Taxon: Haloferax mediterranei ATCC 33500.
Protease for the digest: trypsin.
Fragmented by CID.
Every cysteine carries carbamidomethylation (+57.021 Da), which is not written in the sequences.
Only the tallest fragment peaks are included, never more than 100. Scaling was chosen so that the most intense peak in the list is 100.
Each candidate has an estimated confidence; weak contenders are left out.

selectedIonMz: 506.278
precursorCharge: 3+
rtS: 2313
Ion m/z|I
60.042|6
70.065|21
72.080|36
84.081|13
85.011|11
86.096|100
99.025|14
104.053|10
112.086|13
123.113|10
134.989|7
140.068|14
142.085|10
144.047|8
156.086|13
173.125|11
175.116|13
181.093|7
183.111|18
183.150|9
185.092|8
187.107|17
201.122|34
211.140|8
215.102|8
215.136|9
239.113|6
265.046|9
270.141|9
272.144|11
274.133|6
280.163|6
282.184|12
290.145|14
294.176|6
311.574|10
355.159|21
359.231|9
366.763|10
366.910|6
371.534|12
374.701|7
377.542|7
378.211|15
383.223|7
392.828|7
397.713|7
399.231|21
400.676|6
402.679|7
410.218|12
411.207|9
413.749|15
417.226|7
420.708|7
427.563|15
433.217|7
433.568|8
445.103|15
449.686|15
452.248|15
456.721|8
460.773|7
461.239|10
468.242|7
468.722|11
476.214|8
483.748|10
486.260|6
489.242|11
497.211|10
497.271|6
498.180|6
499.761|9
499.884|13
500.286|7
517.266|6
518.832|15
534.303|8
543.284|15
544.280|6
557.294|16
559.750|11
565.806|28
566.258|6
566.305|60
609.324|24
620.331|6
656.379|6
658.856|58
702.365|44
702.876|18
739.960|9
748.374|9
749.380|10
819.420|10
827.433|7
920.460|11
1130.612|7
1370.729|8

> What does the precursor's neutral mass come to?
1515.812 Da; that is (m/z − 1.00728) times 3.

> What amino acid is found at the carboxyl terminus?
R = arginine.

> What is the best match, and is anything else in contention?
1. ISVSPLTAPHTTHR | 99%

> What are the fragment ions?
imm(P) at 70.065 | imm(V) at 72.080 | imm(L/I) at 86.096 | imm(R-NH3) at 112.086 | a2 at 173.125 | y1 at 175.116 | b2-H2O at 183.111 | b2 at 201.122 | b3-H2O at 282.184 | y6 2+ at 374.701 | y7 2+ at 410.218 | y10-NH3 2+ at 557.294 | y10 2+ at 565.806 | y11 2+ at 609.324 | y12 2+ at 658.856 | y13 2+ at 702.365 | y6 at 748.374 | y7 at 819.420 | y8 at 920.460 | y10 at 1130.612